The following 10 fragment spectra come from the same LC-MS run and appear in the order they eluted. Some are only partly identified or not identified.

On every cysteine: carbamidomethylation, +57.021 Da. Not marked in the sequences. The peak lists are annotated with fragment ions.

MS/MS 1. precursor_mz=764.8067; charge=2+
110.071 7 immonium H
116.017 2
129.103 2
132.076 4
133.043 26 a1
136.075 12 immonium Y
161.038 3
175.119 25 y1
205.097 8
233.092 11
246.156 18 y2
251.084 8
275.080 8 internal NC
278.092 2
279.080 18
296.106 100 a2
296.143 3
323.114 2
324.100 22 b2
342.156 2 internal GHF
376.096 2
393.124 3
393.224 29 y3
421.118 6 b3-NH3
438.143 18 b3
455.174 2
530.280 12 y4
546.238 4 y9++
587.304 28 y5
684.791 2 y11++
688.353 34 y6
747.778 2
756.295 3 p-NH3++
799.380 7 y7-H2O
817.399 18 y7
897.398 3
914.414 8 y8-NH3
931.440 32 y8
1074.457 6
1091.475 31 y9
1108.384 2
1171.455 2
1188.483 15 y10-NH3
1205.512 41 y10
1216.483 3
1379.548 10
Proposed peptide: CYNCNETGHFAR
ID confidence: very strong, 99%
Not ruled out: none
Modifications: only the fixed ones
Calculated monoisotopic mass: 1527.5983 Da
Matched intensity: 84%
Bond coverage: 11 of 11
Precursor neutral mass: 1527.599 Da

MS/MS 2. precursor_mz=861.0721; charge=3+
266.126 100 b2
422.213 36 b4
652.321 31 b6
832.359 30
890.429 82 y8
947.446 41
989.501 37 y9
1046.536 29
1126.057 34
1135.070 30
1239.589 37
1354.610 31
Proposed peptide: HQGVMVGM[Oxidation]GLKDCYVGDEAQSKR
ID confidence: weak, 60%
Not ruled out: another sequence or form (weak, 40%)
Precursor neutral mass: 2580.194 Da

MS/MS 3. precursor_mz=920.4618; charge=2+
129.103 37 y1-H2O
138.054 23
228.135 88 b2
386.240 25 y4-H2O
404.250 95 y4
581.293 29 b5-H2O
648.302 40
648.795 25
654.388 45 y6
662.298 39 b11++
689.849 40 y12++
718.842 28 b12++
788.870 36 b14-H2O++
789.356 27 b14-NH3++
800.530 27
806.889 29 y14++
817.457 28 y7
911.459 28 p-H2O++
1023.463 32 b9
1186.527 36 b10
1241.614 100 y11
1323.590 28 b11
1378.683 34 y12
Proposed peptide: LNFSHGTHEYHLGTVK
ID confidence: strong, 90%
Not ruled out: none
Modifications: none
Calculated monoisotopic mass: 1838.9064 Da
Matched intensity: 87%
Bond coverage: 7 of 15
Precursor neutral mass: 1838.909 Da

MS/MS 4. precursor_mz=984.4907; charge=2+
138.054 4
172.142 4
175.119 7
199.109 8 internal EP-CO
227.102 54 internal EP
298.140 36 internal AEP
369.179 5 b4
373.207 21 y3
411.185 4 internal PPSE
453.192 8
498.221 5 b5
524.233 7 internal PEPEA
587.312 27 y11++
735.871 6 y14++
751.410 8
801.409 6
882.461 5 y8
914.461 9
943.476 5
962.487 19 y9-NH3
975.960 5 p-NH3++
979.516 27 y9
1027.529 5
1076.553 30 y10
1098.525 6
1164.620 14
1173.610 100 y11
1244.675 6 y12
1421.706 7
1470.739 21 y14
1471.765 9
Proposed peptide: AAEPEPEAPPPPSEPVPEK
ID confidence: strong, 90%
Not ruled out: none
Modifications: none
Calculated monoisotopic mass: 1966.9524 Da
Matched intensity: 81%
Bond coverage: 8 of 18
Precursor neutral mass: 1966.967 Da

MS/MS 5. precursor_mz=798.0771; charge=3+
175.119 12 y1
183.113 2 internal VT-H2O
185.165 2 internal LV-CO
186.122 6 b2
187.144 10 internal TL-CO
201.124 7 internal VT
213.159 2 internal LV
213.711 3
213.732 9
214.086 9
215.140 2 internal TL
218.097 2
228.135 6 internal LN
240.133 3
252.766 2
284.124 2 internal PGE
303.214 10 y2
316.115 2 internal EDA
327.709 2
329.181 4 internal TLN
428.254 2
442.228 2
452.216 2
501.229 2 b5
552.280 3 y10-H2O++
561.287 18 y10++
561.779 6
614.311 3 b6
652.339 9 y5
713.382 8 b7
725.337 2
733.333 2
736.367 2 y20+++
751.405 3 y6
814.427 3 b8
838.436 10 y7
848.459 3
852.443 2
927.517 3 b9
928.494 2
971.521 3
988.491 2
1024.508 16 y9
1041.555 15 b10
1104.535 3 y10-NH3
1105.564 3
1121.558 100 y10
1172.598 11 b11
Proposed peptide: GKEDALVTLNMVPGESVYGEKR
ID confidence: very strong, 99%
Not ruled out: none
Modifications: none
Calculated monoisotopic mass: 2391.2104 Da
Matched intensity: 81%
Bond coverage: 15 of 21
Precursor neutral mass: 2391.209 Da

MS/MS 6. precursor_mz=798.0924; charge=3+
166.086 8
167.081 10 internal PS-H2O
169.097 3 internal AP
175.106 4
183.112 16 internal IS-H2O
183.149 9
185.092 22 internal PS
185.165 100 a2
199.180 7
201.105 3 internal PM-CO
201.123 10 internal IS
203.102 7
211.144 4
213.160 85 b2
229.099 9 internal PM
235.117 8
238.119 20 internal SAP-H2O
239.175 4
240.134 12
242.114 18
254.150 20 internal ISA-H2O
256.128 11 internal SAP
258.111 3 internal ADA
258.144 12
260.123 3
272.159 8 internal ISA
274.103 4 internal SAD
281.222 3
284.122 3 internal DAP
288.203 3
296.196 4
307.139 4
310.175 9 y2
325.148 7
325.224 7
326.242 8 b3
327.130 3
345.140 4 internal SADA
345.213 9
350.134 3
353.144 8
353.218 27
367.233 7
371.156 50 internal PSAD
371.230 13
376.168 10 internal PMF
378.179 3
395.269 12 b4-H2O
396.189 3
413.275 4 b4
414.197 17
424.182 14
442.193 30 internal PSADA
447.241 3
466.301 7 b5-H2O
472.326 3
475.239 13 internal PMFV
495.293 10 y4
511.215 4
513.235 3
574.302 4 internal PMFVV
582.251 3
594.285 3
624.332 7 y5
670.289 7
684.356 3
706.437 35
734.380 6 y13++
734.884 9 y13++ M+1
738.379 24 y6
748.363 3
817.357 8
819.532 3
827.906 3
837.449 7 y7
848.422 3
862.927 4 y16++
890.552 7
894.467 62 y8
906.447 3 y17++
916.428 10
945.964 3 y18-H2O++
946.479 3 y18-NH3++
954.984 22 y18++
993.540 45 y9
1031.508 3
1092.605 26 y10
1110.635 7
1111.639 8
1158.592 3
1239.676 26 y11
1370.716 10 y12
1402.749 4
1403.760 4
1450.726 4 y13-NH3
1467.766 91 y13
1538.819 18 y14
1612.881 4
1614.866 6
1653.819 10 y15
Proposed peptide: VIISAPSADAPMFVVGVNEGKYK
ID confidence: very strong, 99%
Not ruled out: none
Modifications: none
Calculated monoisotopic mass: 2391.2508 Da
Matched intensity: 70%
Bond coverage: 19 of 22
Precursor neutral mass: 2391.255 Da

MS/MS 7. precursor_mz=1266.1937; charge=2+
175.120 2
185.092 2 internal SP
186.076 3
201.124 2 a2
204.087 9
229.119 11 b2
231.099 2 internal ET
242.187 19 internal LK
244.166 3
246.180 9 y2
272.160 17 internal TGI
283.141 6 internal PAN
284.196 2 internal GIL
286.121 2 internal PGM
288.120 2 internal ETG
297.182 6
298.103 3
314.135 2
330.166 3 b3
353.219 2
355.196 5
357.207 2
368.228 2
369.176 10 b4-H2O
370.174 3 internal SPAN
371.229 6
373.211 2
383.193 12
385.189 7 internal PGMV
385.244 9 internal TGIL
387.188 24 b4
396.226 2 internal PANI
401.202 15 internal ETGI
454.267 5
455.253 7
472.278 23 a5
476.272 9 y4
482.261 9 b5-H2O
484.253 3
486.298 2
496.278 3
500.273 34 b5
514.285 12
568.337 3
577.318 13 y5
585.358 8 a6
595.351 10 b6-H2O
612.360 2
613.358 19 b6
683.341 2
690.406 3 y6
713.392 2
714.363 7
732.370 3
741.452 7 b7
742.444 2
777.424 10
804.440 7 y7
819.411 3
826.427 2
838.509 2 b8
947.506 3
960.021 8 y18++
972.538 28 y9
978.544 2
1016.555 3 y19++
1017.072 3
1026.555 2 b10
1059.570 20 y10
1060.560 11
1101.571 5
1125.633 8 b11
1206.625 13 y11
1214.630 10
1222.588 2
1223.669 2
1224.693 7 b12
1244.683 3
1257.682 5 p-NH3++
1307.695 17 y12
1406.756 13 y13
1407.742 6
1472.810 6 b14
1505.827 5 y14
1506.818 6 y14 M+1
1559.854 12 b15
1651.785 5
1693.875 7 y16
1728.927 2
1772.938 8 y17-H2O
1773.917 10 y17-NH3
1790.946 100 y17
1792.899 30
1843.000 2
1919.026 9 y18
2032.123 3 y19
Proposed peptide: VETGILKPGMVVTFSPANITTEVK
ID confidence: very strong, 99%
Not ruled out: none
Modifications: none
Calculated monoisotopic mass: 2530.3717 Da
Matched intensity: 73%
Bond coverage: 18 of 23
Precursor neutral mass: 2530.373 Da

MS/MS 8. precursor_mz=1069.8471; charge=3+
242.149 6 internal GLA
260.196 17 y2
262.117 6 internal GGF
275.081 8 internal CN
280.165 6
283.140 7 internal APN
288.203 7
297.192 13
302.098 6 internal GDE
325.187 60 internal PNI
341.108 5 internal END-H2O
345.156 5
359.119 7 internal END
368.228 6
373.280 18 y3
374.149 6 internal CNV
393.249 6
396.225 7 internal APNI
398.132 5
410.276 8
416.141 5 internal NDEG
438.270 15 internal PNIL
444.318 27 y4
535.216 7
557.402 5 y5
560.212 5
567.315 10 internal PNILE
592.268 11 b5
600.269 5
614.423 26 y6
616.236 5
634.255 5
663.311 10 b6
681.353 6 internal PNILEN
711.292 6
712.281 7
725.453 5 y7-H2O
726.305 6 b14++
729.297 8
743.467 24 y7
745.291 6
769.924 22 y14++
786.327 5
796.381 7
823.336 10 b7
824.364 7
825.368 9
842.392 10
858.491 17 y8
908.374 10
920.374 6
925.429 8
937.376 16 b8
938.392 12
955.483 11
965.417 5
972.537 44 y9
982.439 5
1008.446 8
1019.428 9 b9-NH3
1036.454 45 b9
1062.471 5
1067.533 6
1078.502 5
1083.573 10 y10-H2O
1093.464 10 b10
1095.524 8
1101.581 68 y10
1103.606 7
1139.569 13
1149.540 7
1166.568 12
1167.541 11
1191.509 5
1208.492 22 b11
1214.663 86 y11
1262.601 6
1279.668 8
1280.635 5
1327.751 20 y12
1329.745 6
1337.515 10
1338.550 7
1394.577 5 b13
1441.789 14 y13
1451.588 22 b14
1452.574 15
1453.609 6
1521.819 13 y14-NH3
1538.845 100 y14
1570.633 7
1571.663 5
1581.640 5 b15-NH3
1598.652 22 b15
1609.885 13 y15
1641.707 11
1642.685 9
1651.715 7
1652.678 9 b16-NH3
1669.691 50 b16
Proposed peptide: KYGQDACNVGDEGGFAPNILENDEGLALLK
ID confidence: very strong, 99%
Not ruled out: none
Modifications: only the fixed ones
Calculated monoisotopic mass: 3206.5190 Da
Matched intensity: 70%
Bond coverage: 23 of 29
Precursor neutral mass: 3206.519 Da

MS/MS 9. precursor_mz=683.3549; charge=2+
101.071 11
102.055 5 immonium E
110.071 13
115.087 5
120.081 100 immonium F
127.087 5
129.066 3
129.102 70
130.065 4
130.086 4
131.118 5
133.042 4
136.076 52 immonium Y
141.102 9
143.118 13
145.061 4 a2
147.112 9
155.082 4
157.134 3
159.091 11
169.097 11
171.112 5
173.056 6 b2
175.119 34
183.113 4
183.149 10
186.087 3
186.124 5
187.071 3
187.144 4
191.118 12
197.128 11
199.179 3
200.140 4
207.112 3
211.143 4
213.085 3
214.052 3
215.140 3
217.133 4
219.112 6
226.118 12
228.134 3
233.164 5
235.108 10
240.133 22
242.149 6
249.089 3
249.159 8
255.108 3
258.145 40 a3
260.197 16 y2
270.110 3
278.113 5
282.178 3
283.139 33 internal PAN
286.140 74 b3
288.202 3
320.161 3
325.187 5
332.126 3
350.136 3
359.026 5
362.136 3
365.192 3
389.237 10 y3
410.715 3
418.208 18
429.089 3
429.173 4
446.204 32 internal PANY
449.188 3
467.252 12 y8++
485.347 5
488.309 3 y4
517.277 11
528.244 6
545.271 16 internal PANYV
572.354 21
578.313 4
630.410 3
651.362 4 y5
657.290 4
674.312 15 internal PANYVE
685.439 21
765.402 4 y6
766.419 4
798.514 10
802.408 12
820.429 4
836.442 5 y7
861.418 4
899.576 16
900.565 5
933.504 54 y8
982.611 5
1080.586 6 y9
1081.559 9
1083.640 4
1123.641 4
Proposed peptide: DGLFPANYVEKI
ID confidence: very strong, 99%
Not ruled out: none
Modifications: none
Calculated monoisotopic mass: 1364.6976 Da
Matched intensity: 45%
Bond coverage: 9 of 11
Precursor neutral mass: 1364.695 Da

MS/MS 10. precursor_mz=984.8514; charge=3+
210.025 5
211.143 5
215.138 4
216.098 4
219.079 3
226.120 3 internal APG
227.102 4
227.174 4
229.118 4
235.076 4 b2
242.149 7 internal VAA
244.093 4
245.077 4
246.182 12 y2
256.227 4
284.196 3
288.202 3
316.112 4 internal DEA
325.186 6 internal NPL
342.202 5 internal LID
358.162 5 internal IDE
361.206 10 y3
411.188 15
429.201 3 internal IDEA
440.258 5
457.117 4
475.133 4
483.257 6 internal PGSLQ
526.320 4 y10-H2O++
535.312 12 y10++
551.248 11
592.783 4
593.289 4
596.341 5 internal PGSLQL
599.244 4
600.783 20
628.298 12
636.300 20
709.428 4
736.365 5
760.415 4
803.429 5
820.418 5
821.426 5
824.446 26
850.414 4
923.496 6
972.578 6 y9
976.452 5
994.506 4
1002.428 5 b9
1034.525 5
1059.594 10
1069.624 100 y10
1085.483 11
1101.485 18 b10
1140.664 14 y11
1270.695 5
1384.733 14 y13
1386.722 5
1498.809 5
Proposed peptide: SM[Oxidation]NPLENEAVVAALIDEAPGSLQLLDVK
ID confidence: strong, 90%
Not ruled out: none
Modifications: oxidation on M2
Calculated monoisotopic mass: 2951.5162 Da
Matched intensity: 47%
Bond coverage: 9 of 27
Precursor neutral mass: 2951.532 Da

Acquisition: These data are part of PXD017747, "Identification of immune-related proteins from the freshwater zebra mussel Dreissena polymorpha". Origin (species): Dreissena polymorpha. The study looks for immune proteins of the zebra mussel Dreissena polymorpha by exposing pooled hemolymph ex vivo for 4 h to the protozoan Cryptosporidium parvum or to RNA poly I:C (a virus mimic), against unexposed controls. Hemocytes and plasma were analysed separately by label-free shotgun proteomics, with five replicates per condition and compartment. The protein sample was treated with trypsin for digestion. Spectra were acquired on Q Exactive HF.